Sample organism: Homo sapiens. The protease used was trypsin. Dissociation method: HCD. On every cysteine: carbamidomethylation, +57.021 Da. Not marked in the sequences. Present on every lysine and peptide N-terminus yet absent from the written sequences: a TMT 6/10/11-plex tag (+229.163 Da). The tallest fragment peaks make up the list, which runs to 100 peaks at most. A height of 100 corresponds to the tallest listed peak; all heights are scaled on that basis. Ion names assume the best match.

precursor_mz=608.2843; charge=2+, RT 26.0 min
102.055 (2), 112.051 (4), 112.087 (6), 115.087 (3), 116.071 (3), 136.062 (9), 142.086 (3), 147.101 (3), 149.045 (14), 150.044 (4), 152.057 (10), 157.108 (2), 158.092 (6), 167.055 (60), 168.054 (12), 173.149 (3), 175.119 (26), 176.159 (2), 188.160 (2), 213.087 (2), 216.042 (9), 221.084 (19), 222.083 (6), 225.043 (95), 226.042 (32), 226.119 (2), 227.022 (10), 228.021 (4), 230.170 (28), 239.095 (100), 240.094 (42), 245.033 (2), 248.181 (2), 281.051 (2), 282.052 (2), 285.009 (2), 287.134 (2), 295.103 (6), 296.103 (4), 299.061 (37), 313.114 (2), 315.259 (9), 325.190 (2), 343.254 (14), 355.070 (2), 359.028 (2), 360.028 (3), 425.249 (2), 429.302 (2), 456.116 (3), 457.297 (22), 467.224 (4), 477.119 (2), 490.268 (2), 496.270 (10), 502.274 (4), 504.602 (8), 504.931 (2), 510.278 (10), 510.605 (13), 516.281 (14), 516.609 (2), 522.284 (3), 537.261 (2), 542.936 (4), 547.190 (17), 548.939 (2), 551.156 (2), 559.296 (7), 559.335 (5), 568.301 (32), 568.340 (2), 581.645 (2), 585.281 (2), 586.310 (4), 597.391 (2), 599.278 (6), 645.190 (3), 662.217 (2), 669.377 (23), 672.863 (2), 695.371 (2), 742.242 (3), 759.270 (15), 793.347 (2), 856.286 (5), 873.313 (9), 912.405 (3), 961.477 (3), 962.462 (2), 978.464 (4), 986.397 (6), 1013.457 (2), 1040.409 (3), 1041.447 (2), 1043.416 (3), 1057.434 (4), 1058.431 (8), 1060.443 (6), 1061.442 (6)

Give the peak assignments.
175.12 is y1 +R, 547.19 is y3 +Y[Phospho]E, 662.22 is y4 +D, 759.27 is y5 +P, 873.31 is y6 +N, 343.25 is b1 +L, 457.30 is b2 +N, 669.38 is b4 +PD, 912.41 is b5 +Y[Phospho], 1041.45 is b6 +E, 157.11 is y1-H2O, 158.09 is y1-NH3, 287.13 is y2-NH3, 645.19 is y4-NH3, 742.24 is y5-NH3, 856.29 is y6-NH3, 315.26 is a1, 429.30 is a2, 1013.46 is a6, 559.30 is p-H3PO4^2, 599.28 is p-H2O^2, 102.06 is Imm-E, 112.09 is Imm-R-NH3, 216.04 is Imm-Y(ph), 230.17 is tag ion

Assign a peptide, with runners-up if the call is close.
1. LNPDY[Phospho]ER 0.99

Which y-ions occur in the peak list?
y1, y3, y4, y5 and y6.

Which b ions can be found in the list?
b1, b2, b4, b5 and b6.

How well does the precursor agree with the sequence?
Taking 608.2841 as the calculated m/z, the error equals +0.4 ppm.